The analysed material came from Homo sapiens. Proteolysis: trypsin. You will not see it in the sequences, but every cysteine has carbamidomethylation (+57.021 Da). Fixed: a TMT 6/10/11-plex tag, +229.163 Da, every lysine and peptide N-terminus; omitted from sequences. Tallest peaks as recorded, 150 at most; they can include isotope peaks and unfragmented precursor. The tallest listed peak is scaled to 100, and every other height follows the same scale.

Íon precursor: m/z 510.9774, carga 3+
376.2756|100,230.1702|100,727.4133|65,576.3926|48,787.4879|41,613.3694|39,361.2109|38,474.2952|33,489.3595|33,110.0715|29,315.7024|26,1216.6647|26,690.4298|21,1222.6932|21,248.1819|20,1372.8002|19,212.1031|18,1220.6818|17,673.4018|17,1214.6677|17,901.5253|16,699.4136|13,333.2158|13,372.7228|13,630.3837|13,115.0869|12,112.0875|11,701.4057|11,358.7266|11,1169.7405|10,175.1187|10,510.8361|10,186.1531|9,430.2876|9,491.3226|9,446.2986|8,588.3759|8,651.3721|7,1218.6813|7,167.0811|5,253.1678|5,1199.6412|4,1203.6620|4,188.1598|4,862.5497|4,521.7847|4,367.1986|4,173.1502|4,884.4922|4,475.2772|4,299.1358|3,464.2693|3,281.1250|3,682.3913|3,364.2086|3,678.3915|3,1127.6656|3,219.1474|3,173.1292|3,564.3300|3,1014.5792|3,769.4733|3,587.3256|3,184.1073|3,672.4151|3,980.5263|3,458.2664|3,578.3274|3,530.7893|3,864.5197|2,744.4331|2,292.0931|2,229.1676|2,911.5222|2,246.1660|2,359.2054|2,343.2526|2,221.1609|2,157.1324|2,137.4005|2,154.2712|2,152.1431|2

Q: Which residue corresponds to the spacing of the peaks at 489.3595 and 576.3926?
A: With a residue mass of 87.0320, serine (S) matches the gap of 87.0331.

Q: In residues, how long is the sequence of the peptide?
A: Residue count: 9.

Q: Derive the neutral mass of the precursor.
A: The neutral mass is 1529.910 Da, from (m/z − 1.00728) × 3.

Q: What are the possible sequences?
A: MIRNPNSLK (confident, 99%)

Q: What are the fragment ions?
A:
| m/z | ion |
|---|---|
| 376.2756 | y1 |
| 230.1702 | tag ion |
| 727.4133 | b4-NH3 |
| 576.3926 | y3 |
| 787.4879 | y5 |
| 613.3694 | b3-NH3 |
| 361.2109 | b1 |
| 474.2952 | b2 |
| 489.3595 | y2 |
| 315.7024 | b3++ |
| 690.4298 | y4 |
| 212.1031 | int(NP) |
| 673.4018 | y4-NH3 |
| 901.5253 | y6 |
| 333.2158 | a1 |
| 372.7228 | b4++ |
| 112.0875 | R-NH3 immonium |
| 446.2986 | a2 |
| 521.7847 | b7++ |
| 884.4922 | y6-NH3 |
| 299.1358 | int(PNS) |
| 281.1250 | int(PNS-H2O) |
| 364.2086 | b4-NH3++ |
| 769.4733 | y5-H2O |
| 184.1073 | int(NP-CO) |
| 672.4151 | y4-H2O |
| 578.3274 | b8++ |
| 744.4331 | b4 |

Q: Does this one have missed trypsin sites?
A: 1 (after R3).

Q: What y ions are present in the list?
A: y1, y2, y3, y4, y5 and y6.

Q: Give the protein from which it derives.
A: Ephrin type-A receptor 7 (EPHA7, Q15375), residues 893 to 901 (other genes whose proteins hold it: 1).

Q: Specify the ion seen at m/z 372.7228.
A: The identity of the m/z 372.7228 peak is b4++: the first 4 residues (MIRN), charge 2+.